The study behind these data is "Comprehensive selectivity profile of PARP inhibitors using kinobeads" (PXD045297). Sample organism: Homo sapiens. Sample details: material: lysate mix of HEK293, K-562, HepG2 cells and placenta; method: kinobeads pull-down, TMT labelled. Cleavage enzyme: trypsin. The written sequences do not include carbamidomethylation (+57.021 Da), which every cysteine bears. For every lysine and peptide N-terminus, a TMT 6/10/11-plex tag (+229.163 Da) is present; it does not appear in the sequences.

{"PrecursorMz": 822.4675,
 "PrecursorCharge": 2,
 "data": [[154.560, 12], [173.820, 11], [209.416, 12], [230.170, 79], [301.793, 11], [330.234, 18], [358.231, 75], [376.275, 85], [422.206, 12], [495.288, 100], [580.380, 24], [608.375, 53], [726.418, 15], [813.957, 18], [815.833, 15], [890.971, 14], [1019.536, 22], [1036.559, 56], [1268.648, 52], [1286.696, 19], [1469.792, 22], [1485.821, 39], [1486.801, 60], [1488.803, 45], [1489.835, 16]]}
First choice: QHIPYREDK
Match confidence: 0.95
Next best: none
Modifications: only the fixed ones
Formula: C68[13C]8H120N18[15N]2O20
Calculated monoisotopic mass: 1642.9197 Da
Error: +0.5 ppm
Cleavages seen: 4 of 8
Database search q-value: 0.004
Precursor neutral mass: 1642.920 Da
Peaks accounted for: {"b(2)": 495.288, "y(1)": 376.275, "intact tag": 230.170, "b(1)": 358.231, "y(6)": 1036.559, "b(3)": 608.375, "b(8)": 1268.648, "a(3)": 580.380, "y(6)-NH3": 1019.536, "y(8)": 1286.696, "precursor-NH3^2": 813.957, "a(1)": 330.234}